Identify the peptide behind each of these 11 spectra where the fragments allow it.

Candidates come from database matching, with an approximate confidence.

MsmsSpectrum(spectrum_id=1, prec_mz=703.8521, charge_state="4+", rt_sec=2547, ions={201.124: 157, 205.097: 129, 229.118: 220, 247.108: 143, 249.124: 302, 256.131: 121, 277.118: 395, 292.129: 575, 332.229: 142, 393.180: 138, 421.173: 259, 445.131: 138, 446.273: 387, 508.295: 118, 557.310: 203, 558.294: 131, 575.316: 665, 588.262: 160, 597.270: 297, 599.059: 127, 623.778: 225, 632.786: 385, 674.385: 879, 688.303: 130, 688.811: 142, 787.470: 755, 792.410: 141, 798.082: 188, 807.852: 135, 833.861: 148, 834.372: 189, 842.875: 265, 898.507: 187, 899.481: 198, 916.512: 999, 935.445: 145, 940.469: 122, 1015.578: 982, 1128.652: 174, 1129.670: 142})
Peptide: SGFEPASLKEEVGEEAIVELVENGKK, carrying an aluminium ion in place of three protons (+23.958 Da) at an undetermined site
Confidence: low, 40%
Also possible: something unlisted (low, 60%)
Measured neutral mass: 2811.379 Da
Fragment assignments: 916.512 = y8; 1015.578 = y9; 674.385 = y6; 787.470 = y7; 575.316 = y5; 292.129 = b3; 277.118 = internal-FE; 446.273 = y4; 249.124 = internal-FE-CO; 842.875 = b16(2+); 421.173 = b4; 229.118 = internal-EV; 557.310 = y5-H2O; 899.481 = y8-NH3; 798.082 = y22(3+); 898.507 = y8-H2O; 1128.652 = y10; 201.124 = internal-SL; 833.861 = b16-H2O(2+); 332.229 = y3; 393.180 = a4; 558.294 = y5-NH3; 205.097 = internal-GF; 256.131 = internal-PAS; 508.295 = y9(2+)

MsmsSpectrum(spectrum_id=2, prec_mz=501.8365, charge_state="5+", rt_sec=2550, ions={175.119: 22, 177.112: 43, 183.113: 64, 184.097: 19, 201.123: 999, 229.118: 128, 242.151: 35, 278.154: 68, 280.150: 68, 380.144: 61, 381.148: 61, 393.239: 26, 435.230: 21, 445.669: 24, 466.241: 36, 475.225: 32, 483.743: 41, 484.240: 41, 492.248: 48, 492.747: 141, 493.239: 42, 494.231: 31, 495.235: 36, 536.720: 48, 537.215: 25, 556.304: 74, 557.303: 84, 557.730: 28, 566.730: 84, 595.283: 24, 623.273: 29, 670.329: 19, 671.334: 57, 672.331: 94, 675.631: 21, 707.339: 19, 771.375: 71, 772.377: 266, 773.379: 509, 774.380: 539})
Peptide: LQQLFNHTMFILEQEEYQR + a calcium ion in place of two protons (+37.947 Da) (site open)
Confidence: low, 40%
Also possible: something unlisted (low, 60%)
Measured neutral mass: 2504.146 Da
Fragment assignments: 566.730 = y8(2+); 466.241 = y3; 242.151 = b2; 623.273 = y9(2+); 557.730 = y8-H2O(2+); 595.283 = y4; 445.669 = y6(2+); 175.119 = y1

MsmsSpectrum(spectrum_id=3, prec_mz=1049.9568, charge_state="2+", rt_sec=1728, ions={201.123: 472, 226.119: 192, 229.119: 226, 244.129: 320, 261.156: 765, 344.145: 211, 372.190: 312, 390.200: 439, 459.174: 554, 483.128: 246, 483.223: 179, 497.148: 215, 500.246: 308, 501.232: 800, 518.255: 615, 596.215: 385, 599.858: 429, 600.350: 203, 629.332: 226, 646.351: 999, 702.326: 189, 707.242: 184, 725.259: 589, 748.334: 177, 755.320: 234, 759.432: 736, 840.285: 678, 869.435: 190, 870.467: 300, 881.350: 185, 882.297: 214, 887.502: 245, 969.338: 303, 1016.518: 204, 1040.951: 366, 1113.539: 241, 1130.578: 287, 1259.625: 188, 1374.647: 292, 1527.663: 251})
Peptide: DLDDIEDENEQLKQENK with an aluminium ion in place of three protons (+23.958 Da) (unlocalised)
Confidence: fairly high, 90%
Also possible: n/a
From protein: PRKC apoptosis WT1 regulator protein (PAWR, Q96IZ0)
Measured neutral mass: 2097.899 Da
Fragment assignments: 646.351 = y5; 501.232 = y4-NH3; 261.156 = y2; 759.432 = y6; 840.285 = b7; 518.255 = y4; 725.259 = b6; 459.174 = b4; 201.123 = a2; 390.200 = y3; 1040.951 = precursor-H2O(2+); 244.129 = y2-NH3; 372.190 = y3-H2O; 500.246 = y4-H2O; 969.338 = b8; 870.467 = y7-NH3; 1374.647 = y11; 1130.578 = y9; 1527.663 = y12; 887.502 = y7; 1113.539 = y9-NH3; 755.320 = y12-H2O(2+); 229.119 = b2; 629.332 = y5-NH3; 497.148 = internal-DDIE[Cation:Al]; 344.145 = b3; 1259.625 = y10; 707.242 = b6-H2O

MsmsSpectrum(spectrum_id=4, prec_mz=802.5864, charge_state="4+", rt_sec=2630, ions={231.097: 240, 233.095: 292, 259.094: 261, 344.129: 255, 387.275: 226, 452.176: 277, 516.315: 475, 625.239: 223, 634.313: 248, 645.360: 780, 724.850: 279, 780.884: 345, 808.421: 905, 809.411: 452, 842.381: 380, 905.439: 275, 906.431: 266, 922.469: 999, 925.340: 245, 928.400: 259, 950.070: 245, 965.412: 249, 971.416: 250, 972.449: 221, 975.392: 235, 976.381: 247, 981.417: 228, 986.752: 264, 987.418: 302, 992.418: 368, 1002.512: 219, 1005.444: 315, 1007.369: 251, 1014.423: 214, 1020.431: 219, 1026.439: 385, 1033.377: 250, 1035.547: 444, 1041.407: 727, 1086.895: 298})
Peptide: MTEEEVEM[Oxidation]LVAGHEDSNGC[Carbamidomethyl]INYEELVR + a potassium ion in place of a proton (+37.956 Da) (site open)
Confidence: low, 40%
Also possible: something unlisted (low, 60%)
Measured neutral mass: 3206.316 Da
Fragment assignments: 922.469 = y7; 808.421 = y6; 645.360 = y5; 516.315 = y4; 1035.547 = y8; 992.418 = y25(3+); 1086.895 = b19(2+); 233.095 = b2; 905.439 = y7-NH3; 259.094 = internal-EE; 344.129 = b3-H2O; 965.412 = y16(2+); 231.097 = internal-TE; 387.275 = y3

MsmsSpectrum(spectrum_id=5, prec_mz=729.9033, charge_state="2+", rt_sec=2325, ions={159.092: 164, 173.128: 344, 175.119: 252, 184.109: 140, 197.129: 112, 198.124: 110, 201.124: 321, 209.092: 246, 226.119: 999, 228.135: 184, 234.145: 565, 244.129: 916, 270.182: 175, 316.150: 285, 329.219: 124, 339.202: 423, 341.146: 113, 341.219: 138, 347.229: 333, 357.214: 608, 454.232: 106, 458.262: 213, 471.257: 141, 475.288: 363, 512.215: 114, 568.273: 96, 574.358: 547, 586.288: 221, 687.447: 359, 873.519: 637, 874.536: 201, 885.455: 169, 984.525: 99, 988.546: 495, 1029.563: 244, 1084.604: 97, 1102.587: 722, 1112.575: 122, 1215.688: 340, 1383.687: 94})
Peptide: DKINN[Deamidated]WIVQLSK
Confidence: high, 99%
Also possible: n/a
Molecular formula: C66H107N17O20
Monoisotopic mass: 1457.7878 Da
Bond coverage: 9 of 11
Measured neutral mass: 1457.792 Da
Stretches of unproven order: D1-K2, S11-K12
Fragment assignments: 226.119 = b2-H2O; 244.129 = b2; 1102.587 = y9; 873.519 = y7; 357.214 = b3; 234.145 = y2; 574.358 = y5; 988.546 = y8; 339.202 = b3-H2O; 475.288 = y4; 687.447 = y6; 173.128 = internal-LS-CO; 347.229 = y3; 201.124 = internal-LS; 586.288 = b5; 458.262 = y4-NH3; 228.135 = internal-IN; 885.455 = b7; 159.092 = immonium W; 471.257 = b4; 341.219 = internal-IVQ; 329.219 = a3; 1112.575 = b9; 454.232 = b4-NH3; 984.525 = b8; 568.273 = b5-H2O

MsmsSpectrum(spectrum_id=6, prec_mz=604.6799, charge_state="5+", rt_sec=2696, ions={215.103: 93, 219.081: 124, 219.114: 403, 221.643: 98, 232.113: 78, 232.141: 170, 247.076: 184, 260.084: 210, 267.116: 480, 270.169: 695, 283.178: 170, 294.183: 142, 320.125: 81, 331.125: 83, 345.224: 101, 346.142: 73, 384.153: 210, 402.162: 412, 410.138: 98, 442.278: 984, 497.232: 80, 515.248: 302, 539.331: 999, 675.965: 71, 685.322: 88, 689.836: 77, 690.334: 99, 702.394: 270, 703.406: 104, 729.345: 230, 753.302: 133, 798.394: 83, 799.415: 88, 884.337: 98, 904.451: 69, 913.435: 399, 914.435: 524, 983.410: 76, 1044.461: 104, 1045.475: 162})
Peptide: SGDAAIVDMVPGKPMC[Carbamidomethyl]VESFSDYPPLGR with an aluminium ion in place of three protons (+23.958 Da) (unlocalised)
Confidence: low, 40%
Also possible: something unlisted (low, 60%)
Measured neutral mass: 3018.363 Da
Fragment assignments: 539.331 = y5; 442.278 = y4; 270.169 = y5(2+); 402.162 = b5; 515.248 = b6; 702.394 = y6; 260.084 = b3; 384.153 = b5-H2O; 232.141 = y2; 283.178 = internal-PGK; 753.302 = b8; 345.224 = y3; 221.643 = y4(2+); 884.337 = b9; 799.415 = y7-H2O; 331.125 = b4; 497.232 = b6-H2O; 983.410 = b10; 904.451 = y8

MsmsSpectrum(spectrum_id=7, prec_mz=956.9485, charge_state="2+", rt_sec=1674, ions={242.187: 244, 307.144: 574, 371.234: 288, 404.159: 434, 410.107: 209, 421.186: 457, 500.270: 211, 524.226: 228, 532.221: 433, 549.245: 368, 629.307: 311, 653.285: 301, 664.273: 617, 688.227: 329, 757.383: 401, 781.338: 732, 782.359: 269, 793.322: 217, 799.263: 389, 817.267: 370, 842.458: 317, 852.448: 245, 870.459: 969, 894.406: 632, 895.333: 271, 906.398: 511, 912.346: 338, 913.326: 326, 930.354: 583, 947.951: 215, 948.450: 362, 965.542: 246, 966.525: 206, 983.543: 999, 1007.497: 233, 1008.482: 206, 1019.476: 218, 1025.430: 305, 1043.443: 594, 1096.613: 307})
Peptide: KLEEEQIILEDQNC[Carbamidomethyl]K + an aluminium ion in place of three protons (+23.958 Da) (site open)
Confidence: fairly high, 90%
Also possible: n/a
From protein: Myosin-9 (MYH9, P35579)
Measured neutral mass: 1911.882 Da
Fragment assignments: 983.543 = b8; 870.459 = b7; 1043.443 = y8; 930.354 = y7; 307.144 = y2; 421.186 = y3; 404.159 = y3-NH3; 532.221 = y4-NH3; 757.383 = b6; 799.263 = y6-H2O; 817.267 = y6; 549.245 = y4; 948.450 = precursor-NH3(2+); 912.346 = y7-H2O; 688.227 = y5; 913.326 = y7-NH3; 842.458 = a7; 629.307 = b5; 1096.613 = b9; 1025.430 = y8-H2O; 371.234 = b3; 965.542 = b8-H2O; 852.448 = b7-H2O; 242.187 = b2; 947.951 = precursor-H2O(2+); 500.270 = b4; 966.525 = b8-NH3

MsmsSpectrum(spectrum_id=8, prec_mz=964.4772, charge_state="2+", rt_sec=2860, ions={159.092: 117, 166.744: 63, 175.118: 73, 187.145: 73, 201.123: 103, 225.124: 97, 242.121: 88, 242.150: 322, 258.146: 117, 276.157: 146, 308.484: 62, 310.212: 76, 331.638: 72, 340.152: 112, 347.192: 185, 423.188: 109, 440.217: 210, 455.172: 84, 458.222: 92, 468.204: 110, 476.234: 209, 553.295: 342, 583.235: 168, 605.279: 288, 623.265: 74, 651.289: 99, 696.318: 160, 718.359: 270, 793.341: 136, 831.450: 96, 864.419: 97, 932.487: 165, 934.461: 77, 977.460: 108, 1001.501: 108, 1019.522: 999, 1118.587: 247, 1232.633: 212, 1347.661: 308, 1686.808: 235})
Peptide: LQN[Ammonia-loss]ELDNVSTLLEEAEK
Confidence: medium, 70%
Also possible: something unlisted (very low, 30%)
Measured neutral mass: 1926.940 Da
Fragment assignments: 1019.522 = y9; 242.150 = b2; 1347.661 = y12; 605.279 = y5; 718.359 = y6; 1118.587 = y10; 1686.808 = y15; 1232.633 = y11; 476.234 = y4; 347.192 = y3; 932.487 = y8; 696.318 = b6; 276.157 = y2; 793.341 = b7-NH3; 258.146 = y2-H2O; 340.152 = internal-N[Ammonia-loss]EL; 468.204 = b4; 1001.501 = y9-H2O; 225.124 = b2-NH3; 831.450 = y7; 458.222 = y4-H2O

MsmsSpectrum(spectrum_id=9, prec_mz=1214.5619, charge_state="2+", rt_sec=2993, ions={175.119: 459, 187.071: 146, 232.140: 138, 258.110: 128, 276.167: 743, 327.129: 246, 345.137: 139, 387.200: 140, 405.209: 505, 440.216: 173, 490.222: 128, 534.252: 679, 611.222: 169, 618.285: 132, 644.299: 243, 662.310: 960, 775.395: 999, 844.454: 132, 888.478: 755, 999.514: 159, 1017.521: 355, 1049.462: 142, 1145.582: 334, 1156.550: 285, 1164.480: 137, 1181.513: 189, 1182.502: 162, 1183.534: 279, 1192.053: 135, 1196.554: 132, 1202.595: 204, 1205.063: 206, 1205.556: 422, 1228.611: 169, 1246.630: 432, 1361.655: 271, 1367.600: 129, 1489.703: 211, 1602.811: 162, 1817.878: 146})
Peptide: DAASLESQLQDTQELLQEETR + an aluminium ion in place of three protons (+23.958 Da) (site open)
Confidence: fairly high, 90%
Also possible: n/a
From protein: Myosin-10 (MYH10, P35580)
Measured neutral mass: 2427.109 Da
Fragment assignments: 775.395 = y6; 662.310 = y5; 888.478 = y7; 276.167 = y2; 534.252 = y4; 405.209 = y3; 175.119 = y1; 1246.630 = y10; 1205.556 = precursor-H2O(2+); 1017.521 = y8; 1145.582 = y9; 1361.655 = y11; 327.129 = b4-H2O; 644.299 = y5-H2O; 1489.703 = y12; 440.216 = b5-H2O; 611.222 = b6; 1228.611 = y10-H2O; 1602.811 = y13; 999.514 = y8-H2O; 1817.878 = y15; 187.071 = b2; 1049.462 = b10-H2O; 387.200 = y3-H2O; 345.137 = b4; 1164.480 = b11-H2O; 258.110 = b3

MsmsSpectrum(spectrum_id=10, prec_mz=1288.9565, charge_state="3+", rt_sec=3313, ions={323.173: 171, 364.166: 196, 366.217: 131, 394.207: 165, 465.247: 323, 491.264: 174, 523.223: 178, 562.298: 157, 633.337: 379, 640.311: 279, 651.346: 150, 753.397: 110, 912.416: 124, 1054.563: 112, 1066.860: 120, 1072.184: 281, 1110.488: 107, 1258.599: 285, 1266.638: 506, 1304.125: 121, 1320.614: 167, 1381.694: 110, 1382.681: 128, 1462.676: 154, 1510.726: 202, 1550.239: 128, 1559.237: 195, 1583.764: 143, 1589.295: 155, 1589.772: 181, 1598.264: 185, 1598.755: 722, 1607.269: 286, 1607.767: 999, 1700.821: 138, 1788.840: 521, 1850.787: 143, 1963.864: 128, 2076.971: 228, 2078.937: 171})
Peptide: NMQEPIALHEMDTSN[Ammonia-loss]GVLLPFYDPDTSIIYLC[Carbamidomethyl]GK
Confidence: very low, 15%
Also possible: N[Ammonia-loss]MQEPIALHEMDTSNGVLLPFYDPDTSIIYLC[Carbamidomethyl]GK (very low, 15%); something unlisted (medium, 70%)
Measured neutral mass: 3863.848 Da
Fragment assignments (first sequence): 1788.840 = y15; 1266.638 = y11; 640.311 = y5; 2076.971 = b19; 364.166 = y3; 1850.787 = b17; 1963.864 = b18; 1054.563 = y9; 753.397 = y6; 1381.694 = y12

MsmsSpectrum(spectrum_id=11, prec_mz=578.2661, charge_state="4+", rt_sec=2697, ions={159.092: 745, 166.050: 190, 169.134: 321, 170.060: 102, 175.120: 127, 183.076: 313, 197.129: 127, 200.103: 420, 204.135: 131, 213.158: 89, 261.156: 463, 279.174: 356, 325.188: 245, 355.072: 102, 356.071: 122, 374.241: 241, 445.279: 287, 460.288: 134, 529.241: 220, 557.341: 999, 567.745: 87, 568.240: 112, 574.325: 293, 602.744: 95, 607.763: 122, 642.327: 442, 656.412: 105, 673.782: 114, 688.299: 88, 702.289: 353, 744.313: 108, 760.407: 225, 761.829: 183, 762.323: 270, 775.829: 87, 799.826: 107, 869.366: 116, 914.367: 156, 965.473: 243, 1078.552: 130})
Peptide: AQPVQVAEGSEPDGFWEALGGK, carrying a potassium ion in place of a proton (+37.956 Da) at an undetermined site
Confidence: low, 40%
Also possible: something unlisted (low, 60%)
Measured neutral mass: 2309.035 Da
Fragment assignments: 159.092 = immonium W; 261.156 = y3; 200.103 = b2; 183.076 = b2-NH3; 574.325 = y6; 445.279 = y5; 325.188 = internal-QPV; 374.241 = y4; 760.407 = y7; 204.135 = y2; 607.763 = y11(2+); 744.313 = y14(2+); 799.826 = y15-H2O(2+)

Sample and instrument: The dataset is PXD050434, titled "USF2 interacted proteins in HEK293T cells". The biological source of the sample is Homo sapiens. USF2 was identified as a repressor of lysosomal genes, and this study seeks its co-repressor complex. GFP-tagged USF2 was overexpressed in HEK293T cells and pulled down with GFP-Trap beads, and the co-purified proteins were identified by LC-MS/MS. Experimental condition: strain: HEK293T; material: cells; genotype: overexpression of GFP-USF2; treatment: GFP-Trap pull-down (bait GFP-USF2); extract: GFP-Trap eluate. The proteins had been digested by trypsin. Acquisition: HCD on Orbitrap Exploris 240.